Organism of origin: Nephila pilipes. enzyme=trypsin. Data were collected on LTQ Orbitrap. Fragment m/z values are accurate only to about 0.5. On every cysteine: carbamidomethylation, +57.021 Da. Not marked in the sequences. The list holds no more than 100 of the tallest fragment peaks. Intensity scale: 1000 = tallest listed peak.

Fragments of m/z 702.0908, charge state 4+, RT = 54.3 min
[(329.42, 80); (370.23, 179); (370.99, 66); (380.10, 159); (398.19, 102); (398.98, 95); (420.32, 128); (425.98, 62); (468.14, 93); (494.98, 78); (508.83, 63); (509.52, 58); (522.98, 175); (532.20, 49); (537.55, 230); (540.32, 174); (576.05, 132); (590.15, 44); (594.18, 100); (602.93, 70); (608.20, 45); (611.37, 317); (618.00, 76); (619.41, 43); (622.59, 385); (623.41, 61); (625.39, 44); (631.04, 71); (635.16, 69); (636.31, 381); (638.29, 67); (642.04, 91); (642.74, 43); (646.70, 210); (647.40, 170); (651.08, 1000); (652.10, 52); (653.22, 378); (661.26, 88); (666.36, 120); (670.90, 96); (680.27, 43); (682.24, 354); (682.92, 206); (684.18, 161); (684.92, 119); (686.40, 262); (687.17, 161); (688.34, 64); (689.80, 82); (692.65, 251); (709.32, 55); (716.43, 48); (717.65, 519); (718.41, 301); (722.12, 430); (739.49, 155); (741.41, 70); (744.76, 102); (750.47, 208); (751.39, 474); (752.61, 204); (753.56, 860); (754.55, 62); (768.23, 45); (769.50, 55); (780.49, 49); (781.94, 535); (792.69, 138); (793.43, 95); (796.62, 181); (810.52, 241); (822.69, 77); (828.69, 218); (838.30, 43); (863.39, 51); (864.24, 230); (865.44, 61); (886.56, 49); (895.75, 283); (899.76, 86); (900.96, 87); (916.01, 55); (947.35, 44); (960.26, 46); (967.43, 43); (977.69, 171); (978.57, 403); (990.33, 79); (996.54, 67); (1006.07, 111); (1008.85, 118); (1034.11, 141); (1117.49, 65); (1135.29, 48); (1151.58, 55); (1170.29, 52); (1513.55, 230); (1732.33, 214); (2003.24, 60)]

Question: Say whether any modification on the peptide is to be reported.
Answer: No.

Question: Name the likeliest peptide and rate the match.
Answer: GPGQQGPGGSGGAAAAAAAAGGLGGYGPGQQGPR
Posterior probability: 0.99

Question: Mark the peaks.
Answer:
651.08,y14++
753.56,b20++
781.94,b21++
717.65,b19++
722.12,y16++
622.59,y13++
682.24,b18++
611.37,b16++
895.75,b24++
686.40,y15++
810.52,b22++
537.55,y11++
864.24,y20++
1513.55,y17+
828.69,y19++
646.70,b17++
796.62,y8+
370.23,y7++
540.32,b14++
739.49,y7+
1034.11,b27++
792.69,y18++
576.05,b15++
594.18,y12++ or a7+
468.14,b5+
661.26,b8-H2O+
899.76,y21++
996.54,b26-H2O++
508.83,y10++
863.39,b11-NH3+
886.56,b24-H2O++
625.39,y6-NH3+